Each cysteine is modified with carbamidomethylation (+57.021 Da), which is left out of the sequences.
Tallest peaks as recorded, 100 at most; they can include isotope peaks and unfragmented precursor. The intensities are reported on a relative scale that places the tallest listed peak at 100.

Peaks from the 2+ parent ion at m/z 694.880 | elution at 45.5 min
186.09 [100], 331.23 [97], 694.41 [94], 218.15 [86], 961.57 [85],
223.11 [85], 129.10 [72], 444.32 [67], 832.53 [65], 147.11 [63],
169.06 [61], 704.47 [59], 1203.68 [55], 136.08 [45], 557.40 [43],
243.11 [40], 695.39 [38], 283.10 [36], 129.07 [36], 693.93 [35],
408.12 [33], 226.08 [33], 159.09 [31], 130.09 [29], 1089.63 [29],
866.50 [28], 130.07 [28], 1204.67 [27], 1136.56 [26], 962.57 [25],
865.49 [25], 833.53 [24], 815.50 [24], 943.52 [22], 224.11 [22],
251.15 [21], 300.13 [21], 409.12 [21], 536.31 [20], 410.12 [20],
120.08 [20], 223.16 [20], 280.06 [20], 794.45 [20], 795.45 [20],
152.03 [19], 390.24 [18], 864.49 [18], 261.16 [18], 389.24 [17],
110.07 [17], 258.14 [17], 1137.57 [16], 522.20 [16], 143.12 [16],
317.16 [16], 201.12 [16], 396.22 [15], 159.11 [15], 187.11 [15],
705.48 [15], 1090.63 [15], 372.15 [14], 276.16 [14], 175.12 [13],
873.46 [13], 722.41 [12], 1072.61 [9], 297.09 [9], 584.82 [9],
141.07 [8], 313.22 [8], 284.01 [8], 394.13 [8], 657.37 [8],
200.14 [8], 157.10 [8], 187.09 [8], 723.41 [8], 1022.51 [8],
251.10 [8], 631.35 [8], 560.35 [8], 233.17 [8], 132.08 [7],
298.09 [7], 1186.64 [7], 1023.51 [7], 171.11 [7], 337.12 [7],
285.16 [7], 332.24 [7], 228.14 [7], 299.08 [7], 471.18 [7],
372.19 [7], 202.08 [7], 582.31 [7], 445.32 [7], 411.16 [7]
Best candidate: GQNQEQFLLLAK
Match probability: 99%
Mods: none
Chemical formula: C62H101N17O19
Share of listed intensity explained: 53%
Source protein: COP9 signalosome complex subunit 7a (COPS7A, Q9UBW8)
Location: 9-20
Order not fixed by the main ion series: G1-Q2
Peak annotations: 147.11 y_1, 218.15 y_2, 331.23 y_3, 444.32 y_4, 557.40 y_5, 704.47 y_6, 832.53 y_7, 961.57 y_8, 1089.63 y_9, 1203.68 y_10, 186.09 b_2, 300.13 b_3, 129.10 y_1-H2O, 130.09 y_1-NH3, 200.14 y_2-H2O, 201.12 y_2-NH3, 313.22 y_3-H2O, 815.50 y_7-NH3, 1072.61 y_9-NH3, 536.31 y_9-H2O^2, 1186.64 y_10-NH3, 657.37 y_11-H2O^2, 169.06 b_2-NH3, 283.10 b_3-NH3, 411.16 b_4-NH3, 233.17 internal-FL-CO, 243.11 internal-QN, 261.16 internal-FL, 372.15 internal-NQE, 120.08 imm(F), 187.09 b_2 isotope, 332.24 y_3 isotope, 445.32 y_4 isotope, 705.48 y_6 isotope, 833.53 y_7 isotope, 962.57 y_8 isotope, 1090.63 y_9 isotope, 1204.67 y_10 isotope

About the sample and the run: Sample from Homo sapiens. Note that fragmentation was by HCD.